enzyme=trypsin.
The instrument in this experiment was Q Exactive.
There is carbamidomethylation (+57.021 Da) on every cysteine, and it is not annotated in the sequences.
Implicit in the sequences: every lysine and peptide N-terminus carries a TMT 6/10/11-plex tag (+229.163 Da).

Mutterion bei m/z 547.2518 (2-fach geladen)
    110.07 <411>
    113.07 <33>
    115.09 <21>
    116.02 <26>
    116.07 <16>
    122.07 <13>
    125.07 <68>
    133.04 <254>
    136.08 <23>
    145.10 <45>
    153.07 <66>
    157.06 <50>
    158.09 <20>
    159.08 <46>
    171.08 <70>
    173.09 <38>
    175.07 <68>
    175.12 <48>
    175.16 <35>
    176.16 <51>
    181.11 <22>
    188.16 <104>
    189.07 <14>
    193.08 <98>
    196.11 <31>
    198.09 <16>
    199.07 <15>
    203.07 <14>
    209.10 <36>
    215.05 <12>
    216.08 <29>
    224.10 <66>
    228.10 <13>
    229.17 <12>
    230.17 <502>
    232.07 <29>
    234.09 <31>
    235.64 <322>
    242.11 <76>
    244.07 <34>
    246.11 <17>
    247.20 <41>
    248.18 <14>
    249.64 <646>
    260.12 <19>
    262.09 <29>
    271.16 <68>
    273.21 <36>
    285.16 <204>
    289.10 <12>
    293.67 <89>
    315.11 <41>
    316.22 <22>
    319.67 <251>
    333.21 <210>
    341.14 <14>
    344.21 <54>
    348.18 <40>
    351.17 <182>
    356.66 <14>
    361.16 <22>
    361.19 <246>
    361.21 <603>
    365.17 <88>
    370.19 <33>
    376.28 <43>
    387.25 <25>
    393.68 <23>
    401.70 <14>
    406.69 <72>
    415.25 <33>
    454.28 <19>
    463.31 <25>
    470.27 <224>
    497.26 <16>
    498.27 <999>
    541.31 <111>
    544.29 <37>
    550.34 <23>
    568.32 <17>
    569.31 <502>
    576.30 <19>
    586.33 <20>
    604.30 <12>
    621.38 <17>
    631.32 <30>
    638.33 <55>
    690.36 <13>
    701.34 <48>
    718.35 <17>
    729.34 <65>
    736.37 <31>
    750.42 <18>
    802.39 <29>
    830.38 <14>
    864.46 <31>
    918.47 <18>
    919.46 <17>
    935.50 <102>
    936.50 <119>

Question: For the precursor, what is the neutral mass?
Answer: From (m/z − 1.00728) × 2 we get 1092.489 Da.

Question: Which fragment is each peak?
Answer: 193.08 [y(2) +SS], 361.21 [b(1) +M], 498.27 [b(2) +H], 569.31 [b(3) +A], 729.34 [b(4) +C], 830.38 [b(5) +T], 175.07 [y(2)-H2O], 246.11 [y(3)-H2O], 406.69 [b(5)-H2O 2+], 333.21 [a(1)], 470.27 [a(2)], 541.31 [a(3)], 701.34 [a(4)], 802.39 [a(5)], 242.11 [int. TAS-H2O], 260.12 [int. TAS], 110.07 [imm. H], 133.04 [imm. C(cam)], 230.17 [intact tag]

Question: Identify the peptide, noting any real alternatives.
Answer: MHACTASS
Certainty: 95%
Other candidates: none in contention